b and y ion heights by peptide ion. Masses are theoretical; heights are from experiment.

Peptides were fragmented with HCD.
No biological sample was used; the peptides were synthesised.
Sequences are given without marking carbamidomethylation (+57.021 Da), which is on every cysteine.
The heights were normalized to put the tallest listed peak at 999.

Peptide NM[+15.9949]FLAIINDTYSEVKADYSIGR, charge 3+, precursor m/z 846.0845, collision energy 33
175.12 170 y1
232.14 120 y2
262.09 999 b2
409.15 400 b3
432.26 120 y4
522.24 150 b4
593.28 140 b5
595.32 370 y5
744.87 90 y13^2+
781.38 330 y7
802.38 120 y14^2+
859.41 250 y15^2+
909.48 460 y8
915.95 430 y16^2+
972.49 270 y17^2+
1008.01 290 y18^2+
1064.55 150 y19^2+
1137.59 190 y10
1138.08 80 y20^2+
1224.62 360 y11
1387.69 200 y12
1717.80 190 y15

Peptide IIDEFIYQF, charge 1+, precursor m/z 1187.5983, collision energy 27
227.18 60 b2
294.14 110 y2
342.20 140 b3
457.21 70 y3
471.24 310 b4
618.31 999 b5
731.40 290 b6
894.46 120 b7

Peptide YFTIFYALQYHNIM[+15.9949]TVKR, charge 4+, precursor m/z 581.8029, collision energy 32
175.12 298 y1
303.21 53 y2
311.14 683 b2
402.28 53 y3
412.19 175 b3
439.25 35 y7^2+
473.59 53 y11^3+
497.27 88 y12^3+
503.33 105 y4
507.78 175 y8^2+
551.62 88 y13^3+
589.31 333 y9^2+
600.65 140 y14^3+
650.37 88 y5
653.34 280 y10^2+
672.34 18 b5
709.88 508 y11^2+
745.40 999 y12^2+
826.93 614 y13^2+
877.49 210 y7
900.47 806 y14^2+
957.01 35 y15^2+
1014.55 123 y8
1177.61 88 y9
1305.67 35 y10

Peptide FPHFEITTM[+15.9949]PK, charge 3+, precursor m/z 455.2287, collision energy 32
147.11 200 y1
244.17 999 y2
245.13 30 b2
246.63 10 y4^2+
297.15 30 y5^2+
329.65 110 b5^2+
382.19 240 b3
391.20 150 y3
492.25 350 y4
560.28 160 y9^2+
593.30 529 y5
608.81 80 y10^2+
658.30 320 b5
706.38 90 y6
835.42 60 y7
982.49 140 y8

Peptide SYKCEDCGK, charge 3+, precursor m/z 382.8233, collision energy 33
147.11 559 y1
204.13 410 y2
251.10 130 b2
364.16 859 y3
448.68 390 y7^2+
479.19 370 y4
539.23 80 b4
608.23 290 y5
768.27 999 y6
896.36 90 y7

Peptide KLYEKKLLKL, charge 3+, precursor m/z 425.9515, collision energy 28
132.10 391 y1
242.19 188 b2
260.20 362 y2
307.73 145 y5^2+
371.78 290 y6^2+
373.28 174 y3
395.74 87 b6^2+
405.25 43 b3
436.30 43 y7^2+
452.29 275 b7^2+
486.36 261 y4
508.83 449 b8^2+
517.83 782 y8^2+
534.29 130 b4
572.88 290 b9^2+
574.38 999 y9^2+
614.46 203 y5
662.39 246 b5
742.55 87 y6
790.48 29 b6
871.60 116 y7
903.57 101 b7
1016.65 101 b8
1034.66 87 y8

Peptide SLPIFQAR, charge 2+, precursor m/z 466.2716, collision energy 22
201.12 60 b2
366.21 999 y6^2+
521.28 90 y4
634.37 20 y5
731.42 220 y6

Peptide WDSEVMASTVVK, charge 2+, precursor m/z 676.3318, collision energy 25
147.11 159 y1
246.18 79 y2
302.11 507 b2
345.25 32 y3
389.15 127 b3
446.30 63 y4
518.19 143 b4
533.33 159 y5
604.37 365 y6
617.26 127 b5
735.41 824 y7
748.30 48 b6
834.48 539 y8
963.52 206 y9
1050.55 999 y10
1165.58 301 y11
1205.55 16 b11

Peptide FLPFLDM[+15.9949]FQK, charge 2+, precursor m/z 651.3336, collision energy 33
147.11 70 y1
261.16 120 b2
275.17 20 y2
358.21 70 b3
422.24 40 y3
472.73 10 y7^2+
505.28 50 b4
521.26 999 y8^2+
569.28 100 y4
577.80 10 y9^2+
684.30 160 y5
733.39 120 b6
797.39 390 y6
944.45 260 y7
1041.51 380 y8

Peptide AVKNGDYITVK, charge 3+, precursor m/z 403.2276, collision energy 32
147.11 999 y1
171.11 139 b2
174.12 13 y3^2+
246.18 405 y2
293.15 38 b6^2+
347.23 986 y3
413.25 51 b4
431.23 25 b8^2+
460.31 468 y4
470.27 38 b5
519.28 202 y9^2+
568.82 25 y10^2+
585.30 341 b6
623.38 215 y5
738.40 25 y6
748.36 114 b7
795.42 114 y7
909.47 278 y8
1037.56 25 y9

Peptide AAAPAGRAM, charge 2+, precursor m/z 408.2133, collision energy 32
143.08 679 b2
150.06 10 y1
214.12 80 b3
221.10 20 y2
301.66 899 y6^2+
434.22 310 y4
505.26 939 y5
602.31 999 y6
673.35 170 y7
744.38 20 y8